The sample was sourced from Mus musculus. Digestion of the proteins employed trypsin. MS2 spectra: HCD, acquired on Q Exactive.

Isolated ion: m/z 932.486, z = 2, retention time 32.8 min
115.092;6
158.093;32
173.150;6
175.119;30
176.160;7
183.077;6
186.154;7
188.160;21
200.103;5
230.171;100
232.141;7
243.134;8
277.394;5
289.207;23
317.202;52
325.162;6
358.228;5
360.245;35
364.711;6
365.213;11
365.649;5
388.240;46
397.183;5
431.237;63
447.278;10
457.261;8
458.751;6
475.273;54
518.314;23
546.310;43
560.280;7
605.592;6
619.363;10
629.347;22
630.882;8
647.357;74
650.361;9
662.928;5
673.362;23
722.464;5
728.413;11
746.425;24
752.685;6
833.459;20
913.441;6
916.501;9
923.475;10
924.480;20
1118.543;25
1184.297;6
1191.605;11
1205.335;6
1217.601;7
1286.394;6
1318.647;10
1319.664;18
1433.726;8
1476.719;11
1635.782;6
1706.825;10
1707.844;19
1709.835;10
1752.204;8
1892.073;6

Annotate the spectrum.
158.093 [y1-NH3]; 175.119 [y1]; 200.103 [AQ internal]; 230.171 [whole tag]; 232.141 [y2]; 243.134 [EL internal]; 289.207 [a1]; 317.202 [b1]; 360.245 [a2]; 388.240 [b2]; 431.237 [y4]; 447.278 [a3]; 457.261 [b3-H2O]; 475.273 [b3]; 518.314 [a4]; 546.310 [b4]; 560.280 [y5]; 619.363 [a5]; 629.347 [b5-H2O]; 647.357 [b5]; 673.362 [y6]; 728.413 [b6-H2O]; 746.425 [b6]; 833.459 [b7]; 913.441 [y8-NH3]; 916.501 [b8-H2O]; 923.475 [parent-H2O 2+]; 1118.543 [y10]; 1191.605 [b10]; 1433.726 [b12]; 1476.719 [y14]

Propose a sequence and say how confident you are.
(tmt)-SASATVSTQELEAQGR - high, 99%

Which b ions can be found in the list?
b1, b2, b3, b4, b5, b6, b7, b10 and b12.